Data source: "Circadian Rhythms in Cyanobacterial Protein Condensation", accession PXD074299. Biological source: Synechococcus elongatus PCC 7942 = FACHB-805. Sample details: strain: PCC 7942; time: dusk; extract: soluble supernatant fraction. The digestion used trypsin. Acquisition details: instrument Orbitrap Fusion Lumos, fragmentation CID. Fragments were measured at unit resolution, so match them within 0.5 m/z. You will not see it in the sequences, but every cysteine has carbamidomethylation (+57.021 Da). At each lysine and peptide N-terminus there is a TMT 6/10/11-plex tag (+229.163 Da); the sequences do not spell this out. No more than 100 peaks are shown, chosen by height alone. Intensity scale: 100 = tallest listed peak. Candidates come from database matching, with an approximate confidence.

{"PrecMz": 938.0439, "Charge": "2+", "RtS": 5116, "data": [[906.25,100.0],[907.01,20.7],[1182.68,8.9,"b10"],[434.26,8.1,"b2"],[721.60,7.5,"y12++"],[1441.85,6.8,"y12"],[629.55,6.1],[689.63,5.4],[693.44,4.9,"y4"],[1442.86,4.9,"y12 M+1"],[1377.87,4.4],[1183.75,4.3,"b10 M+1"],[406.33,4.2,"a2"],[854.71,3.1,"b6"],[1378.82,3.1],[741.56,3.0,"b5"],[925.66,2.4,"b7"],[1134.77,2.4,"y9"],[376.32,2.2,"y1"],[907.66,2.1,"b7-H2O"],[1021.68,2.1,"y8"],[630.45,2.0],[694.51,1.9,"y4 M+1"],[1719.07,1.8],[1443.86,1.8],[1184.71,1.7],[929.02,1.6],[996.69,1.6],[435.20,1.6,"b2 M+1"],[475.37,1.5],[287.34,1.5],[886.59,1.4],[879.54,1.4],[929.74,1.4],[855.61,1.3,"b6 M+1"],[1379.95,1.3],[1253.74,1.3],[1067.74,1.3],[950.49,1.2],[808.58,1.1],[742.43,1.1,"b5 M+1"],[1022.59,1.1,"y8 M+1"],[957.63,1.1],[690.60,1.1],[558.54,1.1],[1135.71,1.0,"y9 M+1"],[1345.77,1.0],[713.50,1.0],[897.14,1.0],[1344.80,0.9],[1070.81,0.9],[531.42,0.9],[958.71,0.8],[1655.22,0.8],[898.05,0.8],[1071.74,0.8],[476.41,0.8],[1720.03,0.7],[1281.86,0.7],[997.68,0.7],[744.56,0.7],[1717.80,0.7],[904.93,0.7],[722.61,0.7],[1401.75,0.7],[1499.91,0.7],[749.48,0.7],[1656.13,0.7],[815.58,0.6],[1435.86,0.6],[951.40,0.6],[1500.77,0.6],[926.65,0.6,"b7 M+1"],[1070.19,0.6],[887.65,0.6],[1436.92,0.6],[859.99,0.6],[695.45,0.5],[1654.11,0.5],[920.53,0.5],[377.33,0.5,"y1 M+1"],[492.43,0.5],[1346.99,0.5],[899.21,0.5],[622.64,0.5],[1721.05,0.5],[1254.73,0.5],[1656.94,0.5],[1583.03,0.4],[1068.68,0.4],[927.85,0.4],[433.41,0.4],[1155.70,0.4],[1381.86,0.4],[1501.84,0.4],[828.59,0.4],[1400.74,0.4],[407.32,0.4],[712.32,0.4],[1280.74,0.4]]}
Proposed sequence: GFPPILAAADAM(+15.99)VK
Est. probability: 50%
Next best: GFPPIIAAADAM(+15.99)VK (prob. 50%)
Leucine and isoleucine cannot be told apart here.
Neutral mass: 1874.073 Da